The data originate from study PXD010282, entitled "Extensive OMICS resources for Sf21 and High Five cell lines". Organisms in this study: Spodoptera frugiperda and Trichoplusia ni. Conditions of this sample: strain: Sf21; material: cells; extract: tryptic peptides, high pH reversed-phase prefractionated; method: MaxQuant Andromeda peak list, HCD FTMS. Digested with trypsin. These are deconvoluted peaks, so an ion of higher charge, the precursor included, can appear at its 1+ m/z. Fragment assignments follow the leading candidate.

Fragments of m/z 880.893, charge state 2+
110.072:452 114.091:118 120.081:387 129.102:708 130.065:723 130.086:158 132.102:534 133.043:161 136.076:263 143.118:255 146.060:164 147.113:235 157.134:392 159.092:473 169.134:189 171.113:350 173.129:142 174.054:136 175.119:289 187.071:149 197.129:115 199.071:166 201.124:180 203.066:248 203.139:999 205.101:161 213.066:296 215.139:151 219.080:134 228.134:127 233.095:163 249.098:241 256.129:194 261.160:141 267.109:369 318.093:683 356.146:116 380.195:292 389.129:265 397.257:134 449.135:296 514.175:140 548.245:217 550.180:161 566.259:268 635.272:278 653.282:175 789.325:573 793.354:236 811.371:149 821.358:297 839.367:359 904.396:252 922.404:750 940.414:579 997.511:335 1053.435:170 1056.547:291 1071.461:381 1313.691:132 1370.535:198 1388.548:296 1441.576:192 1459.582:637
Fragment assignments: 132.10 (y1 +I), 203.14 (y2 +A), 821.36 (y8), 922.40 (y9 +T), 267.11 (b2 +EH), 380.20 (b3 +L), 566.26 (b5 +GE), 653.28 (b6 +S), 839.37 (b7 +W), 940.41 (b8 +T), 1071.46 (b9 +M), 1388.55 (b12 +SDD), 1459.58 (b13 +A), 114.09 (y1-H2O), 904.40 (y9-H2O), 249.10 (b2-H2O), 548.25 (b5-H2O), 635.27 (b6-H2O), 1053.44 (b9-H2O), 1370.54 (b12-H2O), 1441.58 (b13-H2O), 811.37 (a7), 143.12 (int LG-CO), 171.11 (int LG), 187.07 (int GE), 203.07 (int SD), 205.10 (int TM-CO), 219.08 (int MS), 233.10 (int TM), 318.09 (int SDD), 389.13 (int SDDA), 449.14 (int MSDD), 110.07 (immonium H), 159.09 (immonium W)
Possible identities:
* EHLGESWTMSDDAVAI	99%
Mods: none
Elemental formula: C75H113N19O28S
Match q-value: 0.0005
Precursor neutral mass: 1759.771 Da